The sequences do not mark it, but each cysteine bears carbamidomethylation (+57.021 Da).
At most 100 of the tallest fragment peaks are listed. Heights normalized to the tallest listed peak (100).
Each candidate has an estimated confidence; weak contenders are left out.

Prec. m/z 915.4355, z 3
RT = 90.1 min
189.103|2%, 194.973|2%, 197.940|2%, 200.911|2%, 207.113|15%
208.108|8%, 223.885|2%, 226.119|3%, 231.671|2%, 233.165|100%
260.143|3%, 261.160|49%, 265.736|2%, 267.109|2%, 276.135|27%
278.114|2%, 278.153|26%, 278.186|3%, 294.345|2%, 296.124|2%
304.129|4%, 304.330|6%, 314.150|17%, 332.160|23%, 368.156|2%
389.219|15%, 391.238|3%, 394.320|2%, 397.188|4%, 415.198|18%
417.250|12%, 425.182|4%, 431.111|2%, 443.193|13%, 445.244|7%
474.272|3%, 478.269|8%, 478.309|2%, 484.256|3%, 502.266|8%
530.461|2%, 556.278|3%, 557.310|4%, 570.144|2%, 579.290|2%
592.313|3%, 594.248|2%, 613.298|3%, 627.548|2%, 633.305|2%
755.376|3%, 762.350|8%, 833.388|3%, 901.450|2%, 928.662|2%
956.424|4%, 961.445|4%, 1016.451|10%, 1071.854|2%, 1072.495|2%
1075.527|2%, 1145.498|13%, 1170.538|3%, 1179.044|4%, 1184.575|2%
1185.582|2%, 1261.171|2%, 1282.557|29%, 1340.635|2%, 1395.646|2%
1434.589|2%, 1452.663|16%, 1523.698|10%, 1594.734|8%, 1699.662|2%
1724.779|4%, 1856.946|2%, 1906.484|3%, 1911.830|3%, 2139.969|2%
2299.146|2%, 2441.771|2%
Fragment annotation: 278.153 y2, 391.238 y3, 478.269 y4, 592.313 y5, 755.376 y6, 1016.451 y8, 1145.498 y9, 1282.557 y10, 1395.646 y11, 1452.663 y12, 1523.698 y13, 762.350 y13 2+, 1594.734 y14, 1911.830 y17, 956.424 y17 2+, 261.160 b2, 389.219 b3, 260.143 y2-H2O, 556.278 b5-NH3, 233.165 a2, 226.119 internal QP, 267.109 internal HE, 276.135 internal FQ, 278.114 internal YN, 314.150 internal PSF-H2O, 332.160 internal PSF, 368.156 internal HET, 445.244 internal PSFL, 502.266 internal PSFLG, 633.305 internal PSFLGM
Matches:
  LFQPSFLGMEAAGIHETCYNSIMK (confidence 99%)
Calculated mass: 2743.2808 Da
Mass error: +1.4 ppm
Bond coverage: 15 of 23
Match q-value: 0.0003
Precursor neutral mass: 2743.285 Da
Termini: one end was not made by the enzyme
Order not shown by the fragments: L1-F2, P4-L7, G8-E10, T17-C18, M23-K24

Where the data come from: Protease: trypsin. The instrument was Q Exactive.